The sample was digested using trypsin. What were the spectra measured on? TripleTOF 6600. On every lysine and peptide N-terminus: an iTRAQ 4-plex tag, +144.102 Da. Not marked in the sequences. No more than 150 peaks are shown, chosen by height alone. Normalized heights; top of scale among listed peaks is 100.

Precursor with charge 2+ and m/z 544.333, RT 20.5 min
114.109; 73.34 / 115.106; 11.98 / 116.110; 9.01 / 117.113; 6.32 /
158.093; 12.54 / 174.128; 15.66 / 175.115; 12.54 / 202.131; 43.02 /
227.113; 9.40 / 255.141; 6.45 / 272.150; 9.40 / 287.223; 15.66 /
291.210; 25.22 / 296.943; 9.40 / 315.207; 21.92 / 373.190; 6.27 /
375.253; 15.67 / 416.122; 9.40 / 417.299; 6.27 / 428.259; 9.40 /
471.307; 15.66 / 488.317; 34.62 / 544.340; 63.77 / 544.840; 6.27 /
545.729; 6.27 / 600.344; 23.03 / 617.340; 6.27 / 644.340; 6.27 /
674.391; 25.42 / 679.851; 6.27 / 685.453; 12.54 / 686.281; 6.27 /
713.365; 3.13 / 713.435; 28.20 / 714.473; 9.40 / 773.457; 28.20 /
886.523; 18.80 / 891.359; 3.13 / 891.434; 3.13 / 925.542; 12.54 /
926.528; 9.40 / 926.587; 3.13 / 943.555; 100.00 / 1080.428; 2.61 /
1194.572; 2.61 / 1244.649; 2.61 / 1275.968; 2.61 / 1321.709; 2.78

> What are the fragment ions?
- 114.11: reporter
- 115.11: reporter
- 116.11: reporter
- 117.11: reporter
- 158.09: y1-NH3
- 174.13: a1
- 175.12: y1
- 202.13: b1
- 287.22: a2
- 315.21: b2
- 471.31: b4
- 488.32: y4
- 600.34: b5
- 617.34: y5
- 674.39: y6
- 713.44: b6
- 773.46: y7
- 886.52: y8

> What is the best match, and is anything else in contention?
GLVGEIISR
Confidence: confident

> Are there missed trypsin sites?
No.